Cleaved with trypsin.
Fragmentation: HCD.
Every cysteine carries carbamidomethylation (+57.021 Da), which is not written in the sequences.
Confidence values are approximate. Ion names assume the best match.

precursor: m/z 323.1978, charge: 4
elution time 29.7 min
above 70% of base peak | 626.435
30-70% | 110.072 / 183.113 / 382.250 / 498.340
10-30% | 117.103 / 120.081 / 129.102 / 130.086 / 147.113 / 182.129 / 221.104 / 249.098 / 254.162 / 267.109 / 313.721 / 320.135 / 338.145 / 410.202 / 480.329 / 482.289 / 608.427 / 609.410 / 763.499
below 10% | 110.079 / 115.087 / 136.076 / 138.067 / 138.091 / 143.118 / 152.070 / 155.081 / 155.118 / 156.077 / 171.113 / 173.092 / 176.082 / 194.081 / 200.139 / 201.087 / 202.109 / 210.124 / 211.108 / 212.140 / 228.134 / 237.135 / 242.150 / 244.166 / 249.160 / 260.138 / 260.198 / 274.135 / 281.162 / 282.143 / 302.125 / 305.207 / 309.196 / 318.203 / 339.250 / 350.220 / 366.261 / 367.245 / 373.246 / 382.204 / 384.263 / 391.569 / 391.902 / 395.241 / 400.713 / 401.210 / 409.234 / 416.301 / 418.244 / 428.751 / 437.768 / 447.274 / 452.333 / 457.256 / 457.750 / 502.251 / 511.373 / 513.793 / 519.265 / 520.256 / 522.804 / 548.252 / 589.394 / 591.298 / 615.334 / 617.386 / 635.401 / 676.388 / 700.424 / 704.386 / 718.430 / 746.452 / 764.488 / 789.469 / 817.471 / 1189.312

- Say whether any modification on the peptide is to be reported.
  Negative.

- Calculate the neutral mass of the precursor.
  1288.762 Da [(m/z − 1.00728) × 4].

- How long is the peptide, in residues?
  Number of residues: 11.

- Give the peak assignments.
  147.11 y1 +K, 260.20 y2 +L, 626.44 y5 +PRL, 313.72 y5^2, 763.50 y6 +H, 382.25 y6^2, 482.29 y8^2 +AE, 228.13 b2 +VQ, 129.10 y1-H2O, 130.09 y1-NH3, 511.37 y4-H2O, 609.41 y5-NH3, 305.21 y5-NH3^2, 437.77 y7-H2O^2, 210.12 b2-H2O, 211.11 b2-NH3, 200.14 a2, 320.14 int. AEH-H2O, 338.15 int. AEH, 367.25 int. PRL, 480.33 int. PRLL, 110.07 imm. H

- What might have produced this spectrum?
  VQVAEHPRLLK
Posterior probability: 99%

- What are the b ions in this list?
  b2.

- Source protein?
  N-acetylgalactosamine kinase (GALK2, Q01415), residues 11 to 21.

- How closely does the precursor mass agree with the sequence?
  m/z (calc) = 323.1977; error = +0.4 ppm.